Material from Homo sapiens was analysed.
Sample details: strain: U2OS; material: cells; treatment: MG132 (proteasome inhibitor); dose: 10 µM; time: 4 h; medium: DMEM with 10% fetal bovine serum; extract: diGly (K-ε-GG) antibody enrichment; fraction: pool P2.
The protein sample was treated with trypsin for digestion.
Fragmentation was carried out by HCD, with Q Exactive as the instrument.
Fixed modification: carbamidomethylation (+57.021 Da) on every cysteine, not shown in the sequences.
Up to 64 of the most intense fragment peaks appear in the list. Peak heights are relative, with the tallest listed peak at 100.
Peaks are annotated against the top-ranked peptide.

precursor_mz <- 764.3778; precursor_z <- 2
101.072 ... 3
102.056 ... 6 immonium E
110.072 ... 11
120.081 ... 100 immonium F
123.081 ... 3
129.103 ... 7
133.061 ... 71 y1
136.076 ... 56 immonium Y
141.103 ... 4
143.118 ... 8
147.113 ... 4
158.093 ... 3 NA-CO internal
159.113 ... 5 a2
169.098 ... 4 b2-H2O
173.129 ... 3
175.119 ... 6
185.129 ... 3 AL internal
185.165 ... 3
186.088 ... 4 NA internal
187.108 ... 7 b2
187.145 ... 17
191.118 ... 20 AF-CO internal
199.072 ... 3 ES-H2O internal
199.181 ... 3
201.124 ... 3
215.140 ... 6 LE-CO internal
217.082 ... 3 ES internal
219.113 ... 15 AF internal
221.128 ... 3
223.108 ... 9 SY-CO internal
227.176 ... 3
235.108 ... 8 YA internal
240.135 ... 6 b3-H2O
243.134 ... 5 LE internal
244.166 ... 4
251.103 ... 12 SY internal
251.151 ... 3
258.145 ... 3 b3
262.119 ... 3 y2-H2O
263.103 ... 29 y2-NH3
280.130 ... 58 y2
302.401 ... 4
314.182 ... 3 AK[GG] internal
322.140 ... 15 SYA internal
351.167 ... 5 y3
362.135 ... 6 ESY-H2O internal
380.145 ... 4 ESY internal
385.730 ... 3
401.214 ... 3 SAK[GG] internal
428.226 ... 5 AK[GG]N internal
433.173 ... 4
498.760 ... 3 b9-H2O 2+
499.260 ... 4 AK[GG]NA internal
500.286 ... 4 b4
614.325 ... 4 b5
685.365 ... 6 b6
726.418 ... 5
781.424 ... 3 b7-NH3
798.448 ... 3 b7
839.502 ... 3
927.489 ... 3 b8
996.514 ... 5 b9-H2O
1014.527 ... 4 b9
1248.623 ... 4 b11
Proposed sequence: VSAK[GG]NALESYAFN, almost certain, 99%
Modifications: a diglycine remnant of ubiquitin on K4
Mass error: +3.0 ppm
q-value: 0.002
Peptide ends: one end was not made by the enzyme